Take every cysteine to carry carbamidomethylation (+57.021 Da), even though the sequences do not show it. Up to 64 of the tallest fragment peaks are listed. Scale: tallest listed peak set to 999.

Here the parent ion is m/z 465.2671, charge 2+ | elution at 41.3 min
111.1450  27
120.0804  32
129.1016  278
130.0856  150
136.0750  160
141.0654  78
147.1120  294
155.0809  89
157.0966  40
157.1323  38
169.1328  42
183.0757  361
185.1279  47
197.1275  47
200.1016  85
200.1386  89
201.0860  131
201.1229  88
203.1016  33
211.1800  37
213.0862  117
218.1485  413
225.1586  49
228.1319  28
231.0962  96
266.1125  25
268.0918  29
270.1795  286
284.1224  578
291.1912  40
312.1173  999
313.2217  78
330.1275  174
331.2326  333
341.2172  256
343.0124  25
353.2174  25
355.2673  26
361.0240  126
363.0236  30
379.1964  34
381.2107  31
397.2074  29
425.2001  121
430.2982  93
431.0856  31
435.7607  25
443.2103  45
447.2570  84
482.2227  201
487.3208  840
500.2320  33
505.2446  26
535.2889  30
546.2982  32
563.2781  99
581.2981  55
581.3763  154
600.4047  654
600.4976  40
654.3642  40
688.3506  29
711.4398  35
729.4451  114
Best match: [Acetyl]-GTEIGVLAK
Certainty: almost certain, 99%
Mods: acetylation on the N-terminus; Monoisotopic mass: 928.5229 Da; Bonds covered: 7 of 8; Protein match: GTP:AMP phosphotransferase AK3, mitochondrial (AK3, Q9UIJ7); Position in protein: 49-57; Taxon: Homo sapiens; Stretches of unproven order: G1-T2
Labelled peaks: 147.1120 y1, 218.1485 y2, 331.2326 y3, 430.2982 y4, 487.3208 y5, 600.4047 y6, 729.4451 y7, 201.0860 b2, 330.1275 b3, 443.2103 b4, 500.2320 b5, 129.1016 y1-H2O, 130.0856 y1-NH3, 200.1386 y2-H2O, 201.1229 y2-NH3, 313.2217 y3-H2O, 711.4398 y7-H2O, 183.0757 b2-H2O, 312.1173 b3-H2O, 425.2001 b4-H2O, 482.2227 b5-H2O, 157.0966 internal-GV, 157.1323 internal-LA-CO, 185.1279 internal-LA, 203.1016 internal-TE-CO, 213.0862 internal-TE-H2O, 231.0962 internal-TE, 270.1795 internal-IGV, 341.2172 internal-GVLA

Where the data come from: Source organism: Homo sapiens. The protein sample was treated with trypsin for digestion. Fragmentation method: HCD.